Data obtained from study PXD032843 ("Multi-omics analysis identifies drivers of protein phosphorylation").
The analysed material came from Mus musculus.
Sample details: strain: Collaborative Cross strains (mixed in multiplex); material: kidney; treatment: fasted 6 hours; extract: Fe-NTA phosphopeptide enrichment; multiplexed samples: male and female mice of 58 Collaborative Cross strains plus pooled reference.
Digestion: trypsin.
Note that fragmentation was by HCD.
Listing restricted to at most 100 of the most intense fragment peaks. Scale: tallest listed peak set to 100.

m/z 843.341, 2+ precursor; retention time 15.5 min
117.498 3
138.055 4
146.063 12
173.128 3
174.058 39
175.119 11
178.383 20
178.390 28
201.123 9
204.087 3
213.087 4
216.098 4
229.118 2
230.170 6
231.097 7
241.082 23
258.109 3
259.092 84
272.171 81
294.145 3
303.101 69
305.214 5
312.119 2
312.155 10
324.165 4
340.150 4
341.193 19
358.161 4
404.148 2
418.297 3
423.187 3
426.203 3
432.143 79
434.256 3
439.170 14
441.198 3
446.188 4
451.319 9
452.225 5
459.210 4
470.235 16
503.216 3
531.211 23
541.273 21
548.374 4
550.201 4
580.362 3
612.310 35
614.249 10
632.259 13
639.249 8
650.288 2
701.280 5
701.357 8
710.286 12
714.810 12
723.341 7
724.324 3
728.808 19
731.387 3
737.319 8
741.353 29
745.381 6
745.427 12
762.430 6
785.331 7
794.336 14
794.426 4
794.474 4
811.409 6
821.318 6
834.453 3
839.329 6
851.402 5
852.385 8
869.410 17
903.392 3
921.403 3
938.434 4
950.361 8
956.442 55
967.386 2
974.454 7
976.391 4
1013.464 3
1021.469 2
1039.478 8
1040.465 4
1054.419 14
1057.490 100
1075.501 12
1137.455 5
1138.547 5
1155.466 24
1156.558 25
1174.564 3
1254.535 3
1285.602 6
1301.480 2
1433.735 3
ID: [Acetyl]-MEEVTSQEAAES[Phospho]PR, high
Theoretical neutral mass: 1684.6651 Da
Explained intensity: 74%
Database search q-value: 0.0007
Measured neutral mass: 1684.667 Da
Order not shown by the fragments: A10-E11
What each peak is: 175.12 [y1]; 272.17 [y2]; 439.17 [y3]; 639.25 [y5]; 710.29 [y6]; 839.33 [y7]; 967.39 [y8]; 1054.42 [y9]; 1155.47 [y10]; 1254.54 [y11]; 174.06 [b1]; 303.10 [b2]; 432.14 [b3]; 531.21 [b4]; 632.26 [b5]; 976.39 [b8]; 341.19 [y3-H3PO4]; 470.24 [y4-H3PO4]; 550.20 [y4-H2O]; 541.27 [y5-H3PO4]; 612.31 [y6-H3PO4]; 741.35 [y7-H3PO4]; 821.32 [y7-H2O]; 869.41 [y8-H3PO4]; 950.36 [y8-NH3]; 956.44 [y9-H3PO4]; 1057.49 [y10-H3PO4]; 1137.46 [y10-H2O]; 1156.56 [y11-H3PO4]; 1285.60 [y12-H3PO4]; 614.25 [b5-H2O]; 701.28 [b6-H2O]; 146.06 [a1]; 404.15 [a3]; 503.22 [a4]; 173.13 [internal-VT-CO]; 201.12 [internal-VT]; 216.10 [internal-SQ]; 229.12 [internal-EV]; 231.10 [internal-EE-CO]; 241.08 [internal-EE-H2O]; 258.11 [internal-QE]; 259.09 [internal-EE]; 340.15 [internal-EEV-H2O]; 358.16 [internal-EEV]; 446.19 [internal-TSQE]; 459.21 [internal-EEVT]